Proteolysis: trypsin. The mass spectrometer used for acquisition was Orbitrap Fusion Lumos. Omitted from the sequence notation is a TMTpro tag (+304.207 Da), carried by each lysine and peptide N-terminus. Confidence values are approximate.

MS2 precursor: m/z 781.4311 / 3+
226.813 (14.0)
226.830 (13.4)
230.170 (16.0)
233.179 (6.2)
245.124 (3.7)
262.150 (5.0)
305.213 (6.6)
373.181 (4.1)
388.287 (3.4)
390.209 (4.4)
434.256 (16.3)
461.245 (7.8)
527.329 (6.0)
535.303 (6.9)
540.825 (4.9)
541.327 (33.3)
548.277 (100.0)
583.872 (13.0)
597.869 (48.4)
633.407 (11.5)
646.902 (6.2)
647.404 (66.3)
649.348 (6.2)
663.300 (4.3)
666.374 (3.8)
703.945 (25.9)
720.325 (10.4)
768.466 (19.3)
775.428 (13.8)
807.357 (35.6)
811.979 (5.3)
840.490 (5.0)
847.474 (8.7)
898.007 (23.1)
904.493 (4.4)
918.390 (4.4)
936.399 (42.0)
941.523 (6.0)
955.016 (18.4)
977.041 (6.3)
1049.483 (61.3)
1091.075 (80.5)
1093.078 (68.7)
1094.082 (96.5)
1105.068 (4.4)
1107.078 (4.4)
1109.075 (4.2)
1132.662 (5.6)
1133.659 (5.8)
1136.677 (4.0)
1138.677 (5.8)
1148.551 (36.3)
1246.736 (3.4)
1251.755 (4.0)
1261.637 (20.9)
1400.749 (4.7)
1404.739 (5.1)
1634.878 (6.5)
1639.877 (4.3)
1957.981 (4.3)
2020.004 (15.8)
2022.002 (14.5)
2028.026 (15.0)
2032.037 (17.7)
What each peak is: 262.150 (y2), 390.209 (y3), 461.245 (y4), 548.277 (y5), 663.300 (y6), 720.325 (y7), 807.357 (y8), 936.399 (y9), 1049.483 (y10), 1148.551 (y11), 1261.637 (y12), 847.474 (y13 2+), 904.493 (y14 2+), 955.016 (y15 2+), 434.256 (b1), 535.303 (b2), 649.348 (b3), 541.327 (b4 2+), 597.869 (b5 2+), 647.404 (b6 2+), 703.945 (b7 2+), 768.466 (b8 2+), 811.979 (b9 2+), 840.490 (b10 2+), 898.007 (b11 2+), 941.523 (b12 2+), 977.041 (b13 2+), 245.124 (y2-NH3), 373.181 (y3-NH3), 918.390 (y9-H2O), 775.428 (prec-H2O 3+), 305.213 (whole tag)
Match: ETNKLVIESGDSAQSR
Probability: 99%
Next best: none
Mods: only the fixed ones
Chemical formula: C86[13C]14H170N24[15N]4O35
Monoisotopic mass: 2341.2734 Da
Precursor mass error: -0.8 ppm
Peptide ends: one end was not made by the enzyme